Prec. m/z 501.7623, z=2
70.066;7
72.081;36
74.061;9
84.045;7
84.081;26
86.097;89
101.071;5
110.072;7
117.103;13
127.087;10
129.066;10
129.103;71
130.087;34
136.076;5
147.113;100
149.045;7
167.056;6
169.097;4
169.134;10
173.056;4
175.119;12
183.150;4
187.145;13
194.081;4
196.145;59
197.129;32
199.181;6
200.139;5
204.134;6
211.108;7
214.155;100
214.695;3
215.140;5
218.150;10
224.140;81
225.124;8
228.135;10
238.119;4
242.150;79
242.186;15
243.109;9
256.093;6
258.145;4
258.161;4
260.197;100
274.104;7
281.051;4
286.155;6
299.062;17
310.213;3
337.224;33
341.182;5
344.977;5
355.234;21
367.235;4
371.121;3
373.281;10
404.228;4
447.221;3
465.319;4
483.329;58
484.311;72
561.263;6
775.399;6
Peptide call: VQTLNNEGK, low
Fragment annotation: y1 = 147.113, y2 = 204.134, y4 = 447.221, y5 = 561.263, y7 = 775.399, b2 = 228.135, y1-18 = 129.103, y1-17 = 130.087, b2-17 = 211.108, a2 = 200.139, immonium V = 72.081, immonium T = 74.061, immonium E-18 = 84.045, immonium K-17 = 84.081, immonium L/I = 86.097, immonium Q = 101.071

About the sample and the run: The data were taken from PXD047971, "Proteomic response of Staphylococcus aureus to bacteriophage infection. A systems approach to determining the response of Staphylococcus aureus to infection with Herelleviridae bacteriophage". The sample analysed here came from Staphylococcus aureus. Conditions of this sample: strain: SA191REV (sequence type 239); material: cells; medium: LB. The proteins underwent trypsin digestion. Measured on Q Exactive HF.